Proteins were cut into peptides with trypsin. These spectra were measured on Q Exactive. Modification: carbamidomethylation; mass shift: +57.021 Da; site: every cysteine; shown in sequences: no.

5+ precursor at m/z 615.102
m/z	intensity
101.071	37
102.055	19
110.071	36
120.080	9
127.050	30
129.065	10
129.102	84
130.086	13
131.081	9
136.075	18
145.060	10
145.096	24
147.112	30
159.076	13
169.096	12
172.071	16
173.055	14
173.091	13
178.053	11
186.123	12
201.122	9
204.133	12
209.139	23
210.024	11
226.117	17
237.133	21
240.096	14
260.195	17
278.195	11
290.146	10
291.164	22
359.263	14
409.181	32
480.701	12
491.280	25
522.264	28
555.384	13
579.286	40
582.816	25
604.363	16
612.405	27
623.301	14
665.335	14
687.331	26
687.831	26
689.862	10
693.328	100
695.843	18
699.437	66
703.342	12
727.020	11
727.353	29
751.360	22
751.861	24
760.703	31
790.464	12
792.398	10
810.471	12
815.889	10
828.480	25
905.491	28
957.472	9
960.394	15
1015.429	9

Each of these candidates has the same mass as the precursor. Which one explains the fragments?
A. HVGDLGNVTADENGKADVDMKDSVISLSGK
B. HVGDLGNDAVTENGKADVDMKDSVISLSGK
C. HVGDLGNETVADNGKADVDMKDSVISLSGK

A, peptide HVGDLGNVTADENGKADVDMKDSVISLSGK.

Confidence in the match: 99%
Peak labels:
* 102.055 = imm E
* 110.071 = imm H
* 127.050 = internal SG-H2O
* 129.102 = y1-H2O
* 130.086 = y1-NH3
* 145.060 = internal SG
* 145.096 = internal TA-CO
* 147.112 = y1
* 172.071 = internal GN
* 173.055 = internal GD
* 173.091 = internal TA
* 186.123 = y2-H2O
* 201.122 = internal VT
* 204.133 = y2
* 209.139 = a2
* 237.133 = b2
* 290.146 = b6++
* 291.164 = y3
* 409.181 = b4
* 491.280 = y5
* 522.264 = b5
* 579.286 = b6
* 582.816 = y11++
* 604.363 = y6
* 665.335 = a7
* 689.862 = y13++
* 693.328 = b7
* 703.342 = y20+++
* 727.020 = y21+++
* 727.353 = y21+++ M+1
* 760.703 = y22+++
* 790.464 = y8
* 792.398 = b8
* 905.491 = y9